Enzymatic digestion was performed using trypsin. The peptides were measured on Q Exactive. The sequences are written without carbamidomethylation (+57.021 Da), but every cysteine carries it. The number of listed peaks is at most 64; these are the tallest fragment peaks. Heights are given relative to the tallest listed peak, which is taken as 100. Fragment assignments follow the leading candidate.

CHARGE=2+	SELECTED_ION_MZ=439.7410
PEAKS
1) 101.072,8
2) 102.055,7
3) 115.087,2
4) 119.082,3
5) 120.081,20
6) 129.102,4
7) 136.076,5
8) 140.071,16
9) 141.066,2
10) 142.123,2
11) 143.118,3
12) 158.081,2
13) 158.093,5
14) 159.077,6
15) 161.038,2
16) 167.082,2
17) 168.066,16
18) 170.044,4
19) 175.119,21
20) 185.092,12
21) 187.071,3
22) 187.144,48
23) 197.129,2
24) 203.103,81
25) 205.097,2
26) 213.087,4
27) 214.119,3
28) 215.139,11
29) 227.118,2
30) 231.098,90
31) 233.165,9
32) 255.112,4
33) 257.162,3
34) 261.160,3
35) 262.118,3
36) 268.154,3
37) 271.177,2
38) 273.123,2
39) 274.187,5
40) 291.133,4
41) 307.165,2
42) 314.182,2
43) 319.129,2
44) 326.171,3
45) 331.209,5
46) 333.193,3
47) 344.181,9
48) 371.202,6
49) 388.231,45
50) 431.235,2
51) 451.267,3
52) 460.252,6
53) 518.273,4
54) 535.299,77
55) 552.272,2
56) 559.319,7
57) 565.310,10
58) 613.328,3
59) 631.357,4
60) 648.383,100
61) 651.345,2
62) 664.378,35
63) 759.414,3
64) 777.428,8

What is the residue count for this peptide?
8 residues in total.

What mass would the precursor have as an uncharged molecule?
877.467 Da, which is the difference m/z − 1.00728 multiplied by 2.

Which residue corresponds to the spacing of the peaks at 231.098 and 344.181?
Here the gap is 113.083, a match for leucine or isoleucine (L/I) with its residue mass of 113.084.

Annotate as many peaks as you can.
102.055	immonium E
120.081	immonium F
158.093	y1-NH3
175.119	y1
203.103	a2
205.097	int. FG
213.087	b2-H2O
214.119	int. GGV
231.098	b2
233.165	int. LF-CO
257.162	y2-NH3
261.160	int. LF
262.118	int. FGG
268.154	y5++
274.187	y2
314.182	y3-NH3
326.171	b3-H2O
331.209	y3
344.181	b3
371.202	y4-NH3
388.231	y4
518.273	y5-NH3
535.299	y5
631.357	y6-NH3
648.383	y6
759.414	y7-H2O
777.428	y7

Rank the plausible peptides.
TELFGGVR
Chance of being right: 99%

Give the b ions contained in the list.
b2 and b3.

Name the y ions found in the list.
y1, y2, y3, y4, y5, y6 and y7.